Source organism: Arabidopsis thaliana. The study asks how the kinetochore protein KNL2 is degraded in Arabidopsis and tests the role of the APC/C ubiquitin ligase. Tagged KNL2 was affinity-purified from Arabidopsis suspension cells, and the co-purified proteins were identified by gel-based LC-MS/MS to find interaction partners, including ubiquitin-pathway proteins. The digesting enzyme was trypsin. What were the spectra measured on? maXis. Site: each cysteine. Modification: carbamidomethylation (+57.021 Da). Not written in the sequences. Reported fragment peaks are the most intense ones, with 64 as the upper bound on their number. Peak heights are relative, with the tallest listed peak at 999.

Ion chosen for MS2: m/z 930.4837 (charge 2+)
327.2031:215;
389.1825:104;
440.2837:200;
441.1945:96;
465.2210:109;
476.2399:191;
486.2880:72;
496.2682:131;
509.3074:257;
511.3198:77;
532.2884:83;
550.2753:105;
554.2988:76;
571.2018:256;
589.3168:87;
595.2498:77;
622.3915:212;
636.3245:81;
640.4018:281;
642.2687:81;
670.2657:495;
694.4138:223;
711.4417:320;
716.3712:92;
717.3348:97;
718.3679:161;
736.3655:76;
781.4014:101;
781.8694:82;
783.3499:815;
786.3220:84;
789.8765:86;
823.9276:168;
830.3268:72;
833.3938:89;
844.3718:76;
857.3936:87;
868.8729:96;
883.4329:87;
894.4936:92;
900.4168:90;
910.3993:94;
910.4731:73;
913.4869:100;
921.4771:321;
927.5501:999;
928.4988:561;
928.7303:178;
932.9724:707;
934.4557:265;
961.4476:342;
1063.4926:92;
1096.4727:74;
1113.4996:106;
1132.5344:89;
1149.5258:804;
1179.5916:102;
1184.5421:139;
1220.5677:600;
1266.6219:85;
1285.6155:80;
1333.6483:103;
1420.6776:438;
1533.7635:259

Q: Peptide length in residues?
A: 17 amino acid residues.

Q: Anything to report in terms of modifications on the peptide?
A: No, none.

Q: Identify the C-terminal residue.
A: That is lysine (K).

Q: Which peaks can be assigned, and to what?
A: b3 = 327.2031, b4 = 440.2837, y4 = 476.2399, b5-H2O = 509.3074, y5 = 589.3168, b6-H2O = 622.3915, b6 = 640.4018, b7-NH3 = 694.4138, b7 = 711.4417, y6 = 718.3679, y15²⁺ = 823.9276, y7 = 833.3938, precursor-H2O²⁺ = 921.4771, y8 = 961.4476, y10 = 1149.5258, y11 = 1220.5677, y12 = 1333.6483, y13 = 1420.6776, y14 = 1533.7635

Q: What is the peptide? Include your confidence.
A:
- NVLLSLASTQDELEEAK | 0.99

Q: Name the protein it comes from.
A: Pentatricopeptide repeat-containing protein At3g59040 (At3g59040, Q9LYT2), residues 493 to 509 (shared; other genes: 5).

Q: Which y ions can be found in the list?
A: y4, y5, y6, y7, y8, y10, y11, y12, y13, y14 and y15.

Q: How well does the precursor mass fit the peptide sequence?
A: Expected m/z 930.4835; deviation +0.2 ppm.

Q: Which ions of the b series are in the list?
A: b3, b4, b6 and b7.